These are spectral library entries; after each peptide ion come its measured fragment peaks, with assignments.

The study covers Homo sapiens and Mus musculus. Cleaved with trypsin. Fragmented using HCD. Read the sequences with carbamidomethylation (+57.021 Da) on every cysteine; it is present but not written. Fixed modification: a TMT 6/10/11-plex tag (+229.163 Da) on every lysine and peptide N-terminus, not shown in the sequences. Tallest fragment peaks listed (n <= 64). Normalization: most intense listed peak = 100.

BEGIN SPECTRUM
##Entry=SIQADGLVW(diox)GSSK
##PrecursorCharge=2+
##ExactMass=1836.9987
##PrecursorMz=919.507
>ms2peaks
155.081 ... 11 / 166.086 ... 7 / 173.149 ... 7 / 178.305 ... 6 / 188.158 ... 11 / 223.106 ... 6
230.144 ... 7 / 230.169 ... 100 = cleaved tag / 248.179 ... 6 / 256.129 ... 8 / 289.206 ... 11 = a1 / 317.201 ... 42 = b1
344.210 ... 8 / 344.255 ... 4 / 352.155 ... 6 / 376.274 ... 24 = y1 / 388.183 ... 6 / 402.290 ... 14 = a2
430.287 ... 21 = b2 / 457.296 ... 9 / 463.306 ... 12 = y2 / 486.939 ... 4 / 492.795 ... 19 / 517.237 ... 4
521.811 ... 7 / 530.348 ... 8 = a3 / 535.248 ... 22 / 537.614 ... 4 / 540.331 ... 6 = b3-H2O / 543.326 ... 8
543.821 ... 16 / 558.343 ... 35 = b3 / 559.432 ... 9 / 564.840 ... 4 / 578.836 ... 10 / 579.339 ... 20
587.425 ... 35 / 607.359 ... 12 = y4 / 629.381 ... 5 = b4 / 652.868 ... 6 / 744.404 ... 26 = b5 / 801.427 ... 15 = b6
808.400 ... 15 = y5-NH3 / 825.428 ... 10 = y5 / 886.522 ... 8 / 910.999 ... 8 / 914.512 ... 8 = b7 / 915.511 ... 11
924.495 ... 7 = y6 / 984.586 ... 7 / 1014.591 ... 7 / 1030.610 ... 5 / 1085.615 ... 5 / 1086.649 ... 7
1094.593 ... 14 = y8 / 1095.603 ... 19 / 1129.683 ... 5 / 1156.660 ... 6 / 1232.635 ... 5 / 1276.737 ... 10
1281.664 ... 10 / 1663.839 ... 7 / 1681.870 ... 9 / 1684.880 ... 6
END SPECTRUM
Assignment confidence: 90%

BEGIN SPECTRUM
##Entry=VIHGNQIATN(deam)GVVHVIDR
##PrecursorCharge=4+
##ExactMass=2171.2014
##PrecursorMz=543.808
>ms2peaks
110.071 ... 67 = immonium H / 175.118 ... 48 = y1 / 209.139 ... 15 = int(VH-CO) / 230.170 ... 23 = cleaved tag / 235.118 ... 24 / 237.134 ... 12 = int(VH)
276.197 ... 9 / 290.144 ... 8 = y2 / 290.194 ... 32 = b3++ / 306.156 ... 8 / 318.705 ... 22 = b4++ / 320.182 ... 47 = y5++
329.238 ... 22 = b1 / 333.674 ... 14 / 347.170 ... 15 / 347.671 ... 30 / 353.215 ... 7 / 361.729 ... 13
375.177 ... 13 / 375.726 ... 48 = b5++ / 376.277 ... 8 / 383.189 ... 15 / 384.239 ... 45 / 403.230 ... 37 = y3
417.700 ... 12 / 425.758 ... 22 / 431.244 ... 15 = b6-NH3++ / 438.193 ... 8 / 439.755 ... 100 = b6++ / 442.323 ... 58 = b2
447.761 ... 18 = y8++ / 449.209 ... 10 / 457.298 ... 11 / 459.221 ... 32 / 460.224 ... 86 / 463.206 ... 13
465.270 ... 9 / 466.187 ... 15 / 473.786 ... 14 / 482.298 ... 17 / 487.273 ... 20 / 496.297 ... 28 = b7++
502.298 ... 62 = y4 / 505.277 ... 14 = y9++ / 516.325 ... 17 / 531.816 ... 19 = b8++ / 555.796 ... 13 = y10++ / 557.278 ... 17
573.336 ... 17 = b9-H2O++ / 579.381 ... 23 = b3 / 591.317 ... 17 = y11++ / 601.256 ... 8 / 639.357 ... 66 = y5 / 659.857 ... 8
668.363 ... 9 = b11++ / 696.909 ... 8 / 703.362 ... 11 / 717.896 ... 10 = b12++ / 738.424 ... 28 = y6 / 750.445 ... 16 = b5
837.496 ... 8 = y7 / 878.505 ... 9 = b6 / 894.514 ... 11 = y8 / 1009.543 ... 20 = y9
END SPECTRUM
Assignment confidence: 99%

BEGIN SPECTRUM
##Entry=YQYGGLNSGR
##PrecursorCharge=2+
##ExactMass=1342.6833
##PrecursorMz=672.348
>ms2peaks
110.071 ... 5 / 112.086 ... 4 = immonium R-NH3 / 136.075 ... 5 = immonium Y / 158.092 ... 17 = y1-NH3 / 173.149 ... 4 / 175.118 ... 29 = y1
175.156 ... 4 / 186.153 ... 4 / 188.159 ... 8 / 202.081 ... 5 / 215.114 ... 6 = y2-NH3 / 230.170 ... 90 = cleaved tag
232.140 ... 5 = y2 / 248.180 ... 5 / 287.191 ... 6 / 302.145 ... 6 = y3-NH3 / 319.172 ... 3 = y3 / 343.254 ... 6
365.238 ... 15 = a1 / 370.231 ... 5 / 371.191 ... 4 / 376.275 ... 8 / 393.233 ... 27 = b1 / 399.164 ... 4
416.188 ... 10 = y4-NH3 / 430.287 ... 5 / 433.215 ... 6 = y4 / 459.278 ... 3 / 493.297 ... 8 = a2 / 521.292 ... 23 = b2
543.369 ... 3 / 579.320 ... 5 / 581.329 ... 5 / 585.376 ... 7 / 603.322 ... 5 = y6 / 606.233 ... 3
606.344 ... 78 / 608.351 ... 100 / 636.388 ... 5 / 644.419 ... 3 / 656.360 ... 6 = a3 / 657.335 ... 6
660.343 ... 10 = y7 / 663.346 ... 5 = prec-H2O++ / 663.840 ... 7 = prec-NH3++ / 684.354 ... 9 = b3 / 741.376 ... 9 = b4 / 798.397 ... 34 = b5
823.405 ... 16 = y8 / 883.485 ... 10 = a6 / 911.481 ... 11 = b6 / 934.438 ... 6 = y9-NH3 / 951.458 ... 19 = y9 / 997.534 ... 3 = a7
1025.521 ... 9 = b7 / 1112.557 ... 3 = b8 / 1114.521 ... 14 / 1115.538 ... 7 / 1168.536 ... 6 / 1169.555 ... 8
1171.538 ... 6 / 1185.564 ... 22 / 1186.563 ... 42 / 1188.574 ... 35
END SPECTRUM
Assignment confidence: 99%

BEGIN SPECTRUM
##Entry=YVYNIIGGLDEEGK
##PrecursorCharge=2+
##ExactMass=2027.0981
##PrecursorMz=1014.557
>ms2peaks
136.075 ... 2 = immonium Y / 173.149 ... 4 / 175.118 ... 2 / 175.156 ... 2 / 176.159 ... 5 / 186.152 ... 4
188.159 ... 6 / 200.139 ... 2 = int(NI-CO) / 228.134 ... 3 = int(NI) / 230.170 ... 100 = cleaved tag / 235.144 ... 2 = int(VY-CO) / 263.138 ... 2 = int(VY)
276.168 ... 4 / 278.113 ... 7 = int(YN) / 288.202 ... 5 / 301.207 ... 1 / 343.161 ... 2 = int(GGLD) / 343.254 ... 2
365.238 ... 26 = a1 / 376.275 ... 12 = y1 / 377.182 ... 5 = int(VYN) / 391.196 ... 2 = int(YNI) / 392.243 ... 2 / 393.233 ... 67 = b1
433.296 ... 27 = y2 / 462.263 ... 1 / 464.306 ... 14 = a2 / 490.264 ... 2 = int(VYNI) / 491.313 ... 2 / 492.301 ... 39 = b2
544.329 ... 2 = y3-H2O / 562.339 ... 10 = y3 / 627.370 ... 5 = a3 / 655.364 ... 19 = b3 / 673.372 ... 5 = y4-H2O / 691.380 ... 15 = y4
724.384 ... 2 / 741.412 ... 8 = a4 / 769.406 ... 39 = b4 / 771.401 ... 4 / 806.407 ... 6 = y5 / 854.495 ... 6 = a5
876.411 ... 1 / 882.491 ... 13 = b5 / 919.491 ... 2 = y6 / 976.512 ... 4 = y7 / 995.573 ... 4 = b6 / 996.574 ... 5 = b6 13C
1033.533 ... 14 = y8 / 1052.595 ... 1 = b7 / 1053.598 ... 2 = b7 13C / 1109.617 ... 1 = b8 / 1110.616 ... 2 / 1146.616 ... 7 = y9
1147.619 ... 8 = y9 13C / 1259.699 ... 2 = y10 / 1260.702 ... 2 = y10 13C / 1338.728 ... 2 / 1373.741 ... 2 = y11 / 1374.745 ... 2 = y11 13C
1537.806 ... 3 / 1636.875 ... 1 / 1871.973 ... 2 / 1873.976 ... 1
END SPECTRUM
Assignment confidence: 99%

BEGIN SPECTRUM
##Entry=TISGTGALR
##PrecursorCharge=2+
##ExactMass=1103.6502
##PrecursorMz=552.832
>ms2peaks
112.087 ... 4 = immonium R-NH3 / 116.070 ... 5 / 156.113 ... 10 / 158.092 ... 21 = y1-NH3 / 173.149 ... 8 / 175.119 ... 100 = y1
176.160 ... 9 / 185.071 ... 5 / 186.153 ... 5 / 188.160 ... 8 / 203.081 ... 40 / 230.170 ... 72 = cleaved tag
271.176 ... 29 = y2-NH3 / 287.192 ... 11 / 288.202 ... 6 = y2 / 303.223 ... 19 = a1 / 331.218 ... 48 = b1 / 336.200 ... 18
342.214 ... 7 = y3-NH3 / 356.156 ... 4 / 361.215 ... 4 / 364.711 ... 22 / 374.167 ... 4 / 376.277 ... 8
399.235 ... 5 = y4-NH3 / 416.258 ... 4 = y4 / 416.308 ... 8 = a2 / 444.302 ... 24 = b2 / 469.241 ... 4 / 473.328 ... 5
486.287 ... 5 / 517.302 ... 5 / 521.816 ... 6 / 530.820 ... 39 / 531.328 ... 27 = b3 / 537.828 ... 4
543.827 ... 36 = prec-H2O++ / 574.330 ... 13 = y6 / 587.336 ... 9 / 588.354 ... 13 = b4 / 644.337 ... 5 = y7-NH3 / 661.366 ... 38 = y7
686.403 ... 5 / 689.402 ... 15 = b5 / 702.402 ... 4 / 728.414 ... 4 = b6-H2O / 746.424 ... 61 = b6 / 774.445 ... 35 = y8
787.449 ... 8 / 789.464 ... 22 = a7 / 817.460 ... 79 = b7 / 875.493 ... 29 / 902.528 ... 8 / 903.525 ... 13
905.516 ... 4 / 906.511 ... 5 / 912.507 ... 4 / 929.511 ... 10 / 930.529 ... 20 / 932.513 ... 9
946.530 ... 49 / 947.531 ... 92 / 949.539 ... 58 / 950.538 ... 69
END SPECTRUM
Assignment confidence: 99%

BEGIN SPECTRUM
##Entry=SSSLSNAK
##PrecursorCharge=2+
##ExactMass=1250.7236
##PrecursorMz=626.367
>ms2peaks
110.071 ... 2 / 112.895 ... 1 / 119.742 ... 1 / 148.413 ... 2 / 158.092 ... 2 / 173.149 ... 7
175.119 ... 7 / 175.156 ... 3 / 176.159 ... 7 / 178.290 ... 2 / 186.153 ... 6 / 188.159 ... 10
221.160 ... 2 / 230.170 ... 100 = cleaved tag / 248.182 ... 7 / 270.145 ... 2 / 273.213 ... 3 / 289.206 ... 9 = a1
301.208 ... 2 / 317.202 ... 25 = b1 / 349.203 ... 2 / 360.246 ... 3 / 376.276 ... 23 = y1 / 388.239 ... 5
404.234 ... 13 = b2 / 447.313 ... 14 = y2 / 461.250 ... 2 / 463.271 ... 9 = a3 / 473.256 ... 5 = b3-H2O / 491.266 ... 22 = b3
561.355 ... 12 = y3 / 574.339 ... 2 / 576.354 ... 11 = a4 / 593.377 ... 2 / 594.358 ... 12 / 594.861 ... 13
603.847 ... 2 / 604.351 ... 17 = b4 / 608.359 ... 3 / 611.365 ... 3 / 617.361 ... 10 = prec-H2O++ / 648.387 ... 22 = y4
663.392 ... 3 / 673.363 ... 4 / 691.379 ... 11 = b5 / 761.472 ... 9 = y5 / 777.430 ... 4 = a6 / 805.423 ... 16 = b6
848.486 ... 11 / 861.491 ... 3 / 862.517 ... 3 / 876.458 ... 10 = b7 / 893.495 ... 2 / 894.470 ... 8
935.528 ... 10 = y7 / 1022.560 ... 12 / 1029.571 ... 3 / 1030.573 ... 4 / 1076.584 ... 9 / 1079.590 ... 6
1093.600 ... 26 / 1094.601 ... 43 / 1096.608 ... 25 / 1097.606 ... 36
END SPECTRUM
Assignment confidence: 99%